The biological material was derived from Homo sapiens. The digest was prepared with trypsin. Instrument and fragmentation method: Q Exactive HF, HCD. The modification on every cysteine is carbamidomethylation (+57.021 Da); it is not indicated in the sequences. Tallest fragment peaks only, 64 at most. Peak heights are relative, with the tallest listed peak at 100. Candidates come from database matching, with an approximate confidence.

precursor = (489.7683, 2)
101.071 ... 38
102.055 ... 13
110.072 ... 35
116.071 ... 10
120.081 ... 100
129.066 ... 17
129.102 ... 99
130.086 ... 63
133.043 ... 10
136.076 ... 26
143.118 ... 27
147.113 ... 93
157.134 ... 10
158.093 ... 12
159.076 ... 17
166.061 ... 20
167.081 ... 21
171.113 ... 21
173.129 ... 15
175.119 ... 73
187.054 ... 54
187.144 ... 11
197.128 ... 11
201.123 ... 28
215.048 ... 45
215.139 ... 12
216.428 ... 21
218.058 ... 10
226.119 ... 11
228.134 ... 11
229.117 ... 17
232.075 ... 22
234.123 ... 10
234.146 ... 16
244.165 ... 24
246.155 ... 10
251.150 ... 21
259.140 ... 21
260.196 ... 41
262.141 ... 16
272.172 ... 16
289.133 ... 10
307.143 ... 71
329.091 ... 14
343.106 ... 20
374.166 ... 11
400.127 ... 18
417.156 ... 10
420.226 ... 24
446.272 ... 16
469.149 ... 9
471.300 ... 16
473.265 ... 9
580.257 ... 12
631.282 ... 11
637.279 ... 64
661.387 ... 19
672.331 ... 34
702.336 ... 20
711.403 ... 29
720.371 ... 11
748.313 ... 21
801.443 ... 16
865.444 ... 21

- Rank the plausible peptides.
  LGM[+15.9949]LNTVSK (confident)

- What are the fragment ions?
  - 129.10: y1-H2O
- 130.09: y1-NH3
- 143.12: a2
- 147.11: y1
- 171.11: b2
- 234.15: y2
- 661.39: y6
- 801.44: y8-CH4SO
- 865.44: y8

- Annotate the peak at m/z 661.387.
  The ion observed at m/z 661.387 is y6. It represents the last 6 residues (LNTVSK), charge 1+.

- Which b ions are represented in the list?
  b2.

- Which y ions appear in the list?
  y1, y2, y6 and y8.

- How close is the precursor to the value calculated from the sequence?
  Error in ppm: +0.5 (calculated m/z 489.7681).